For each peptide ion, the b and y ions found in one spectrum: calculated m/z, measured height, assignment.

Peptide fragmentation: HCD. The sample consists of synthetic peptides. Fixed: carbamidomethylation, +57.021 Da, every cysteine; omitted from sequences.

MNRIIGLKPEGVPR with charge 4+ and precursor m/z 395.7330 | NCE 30
952.557;26 [y9+]
798.465;32 [b7+]
654.876;58 [b12++]
654.357;1000 [y6+]
605.342;29 [b11++]
557.304;192 [y5+]
533.324;76 [y10++]
515.276;128 [b4+]
483.628;242 [y13+++]
476.782;207 [y9++]
428.262;236 [y4+]
402.192;145 [b3+]
391.730;134 [y7++]
371.240;42 [y3+]
327.682;420 [y6++]
272.172;188 [y2+]
175.119;442 [y1+]

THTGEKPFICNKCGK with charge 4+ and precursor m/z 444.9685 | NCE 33
1123.539;53 [y9+]
1026.486;83 [y8+]
879.418;187 [y7+]
769.876;9 [y13++]
766.333;391 [y6+]
719.352;64 [y12++]
690.842;15 [y11++]
654.321;45 [b6+]
626.320;70 [y10++]
606.303;169 [y5+]
562.273;689 [y9++]
559.273;44 [y14+++]
544.254;30 [b14+++]
526.226;175 [b5+]
525.247;21 [b13+++]
513.747;373 [y8++]
513.587;161 [y13+++]
506.267;28 [b9++]
492.260;156 [y4+]
479.904;55 [y12+++]
449.725;69 [b8++]
440.212;206 [y7++]
417.883;18 [y10+++]
397.183;97 [b4+]
383.670;136 [y6++]
376.190;43 [b7++]
375.184;427 [y9+++]
364.165;420 [y3+]
340.162;166 [b3+]
327.664;6 [b6++]
303.655;16 [y5++]
246.634;24 [y4++]
239.114;1000 [b2+]
204.134;142 [y2+]
147.113;93 [y1+]

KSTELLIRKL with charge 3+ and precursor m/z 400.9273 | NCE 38
884.593;158 [y7+]
755.550;294 [y6+]
642.466;740 [y5+]
559.309;75 [b5+]
529.382;1000 [y4+]
446.225;83 [b4+]
416.298;438 [y3+]
321.737;28 [y5++]
317.182;38 [b3+]
265.195;20 [y4++]
260.197;587 [y2+]
216.134;38 [b2+]
132.102;209 [y1+]